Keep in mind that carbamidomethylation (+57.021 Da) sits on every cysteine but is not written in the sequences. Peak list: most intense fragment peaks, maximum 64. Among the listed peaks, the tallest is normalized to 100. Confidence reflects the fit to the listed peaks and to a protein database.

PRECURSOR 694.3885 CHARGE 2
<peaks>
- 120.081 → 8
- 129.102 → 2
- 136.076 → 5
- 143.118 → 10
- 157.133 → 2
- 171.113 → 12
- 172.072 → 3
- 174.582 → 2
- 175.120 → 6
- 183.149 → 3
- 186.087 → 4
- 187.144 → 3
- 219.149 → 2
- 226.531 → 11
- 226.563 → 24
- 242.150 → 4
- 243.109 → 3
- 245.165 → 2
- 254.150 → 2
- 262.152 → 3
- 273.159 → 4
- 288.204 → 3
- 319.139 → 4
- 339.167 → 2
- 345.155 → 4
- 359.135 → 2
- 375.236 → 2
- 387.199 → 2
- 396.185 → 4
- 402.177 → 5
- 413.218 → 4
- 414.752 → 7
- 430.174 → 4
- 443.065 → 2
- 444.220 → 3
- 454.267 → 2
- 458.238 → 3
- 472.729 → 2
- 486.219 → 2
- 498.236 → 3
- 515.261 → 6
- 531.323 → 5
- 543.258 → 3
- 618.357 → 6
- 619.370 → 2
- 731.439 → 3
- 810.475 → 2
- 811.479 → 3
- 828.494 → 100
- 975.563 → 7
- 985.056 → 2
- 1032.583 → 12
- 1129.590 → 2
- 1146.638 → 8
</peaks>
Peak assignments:
- y1+ +R, 175.120
- y2+ +S, 262.152
- y3+ +I, 375.236
- y5+ +GV, 531.323
- y6+ +S, 618.357
- y7+ +L, 731.439
- y8+ +P, 828.494
- y8++, 414.752
- y9+ +F, 975.563
- y10+ +G, 1032.583
- y11+ +N, 1146.638
- b2+ +GL, 171.113
- b3+ +A, 242.150
- b5+ +NG, 413.218
- y8-H2O+, 810.475
- y8-NH3+, 811.479
- y11-NH3+, 1129.590
- b4-NH3+, 339.167
- b5-NH3+, 396.185
- b6-NH3+, 543.258
- a2+, 143.118
- int(NG), 172.072
- int(AN), 186.087
- int(ANG), 243.109
- int(NGF), 319.139
- int(PLSGV), 454.267
- immonium F, 120.081
Suggested sequence: GLANGFPLSGVISR (confidence 0.99)
Mass error: +0.4 ppm
Backbone bonds with an ion: 11 of 13
Measured neutral mass: 1386.762 Da
Residues whose order the peaks leave open: G1-L2, G10-V11

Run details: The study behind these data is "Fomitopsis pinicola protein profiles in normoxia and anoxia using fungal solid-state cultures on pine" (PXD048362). Derived from Fomitopsis pinicola. Proteins were cut into peptides with trypsin. Which instrument? Orbitrap Exploris 480.